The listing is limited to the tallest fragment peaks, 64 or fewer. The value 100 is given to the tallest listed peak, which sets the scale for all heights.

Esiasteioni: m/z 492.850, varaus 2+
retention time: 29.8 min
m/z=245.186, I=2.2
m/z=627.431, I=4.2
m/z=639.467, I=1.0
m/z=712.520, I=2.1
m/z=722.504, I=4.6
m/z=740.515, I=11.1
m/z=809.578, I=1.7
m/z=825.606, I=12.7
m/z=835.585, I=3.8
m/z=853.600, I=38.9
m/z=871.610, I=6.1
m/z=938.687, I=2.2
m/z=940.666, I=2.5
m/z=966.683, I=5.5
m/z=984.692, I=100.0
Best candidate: TLRKKLIL (0.80); else IKNKKKLL (0.05)
Measured neutral mass: 983.685 Da
Peaks accounted for for the first candidate:
m/z 245.186: y2
m/z 627.431: b5
m/z 740.515: b6
m/z 853.600: b7
m/z 722.504: b6-H2O
m/z 835.585: b7-H2O
m/z 712.520: a6
m/z 825.606: a7
m/z 984.692: parent

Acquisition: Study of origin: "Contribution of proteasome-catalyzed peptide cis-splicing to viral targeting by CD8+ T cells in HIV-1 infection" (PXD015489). The sample originates from Homo sapiens. Experimental condition: strain: C8166; material: T cell line cells; treatment: uninfected; extract: HLA class I-bound peptides (W6/32 immunoprecipitation). The experiment did not involve protease digestion of the sample. Instrument used: Orbitrap Fusion Lumos.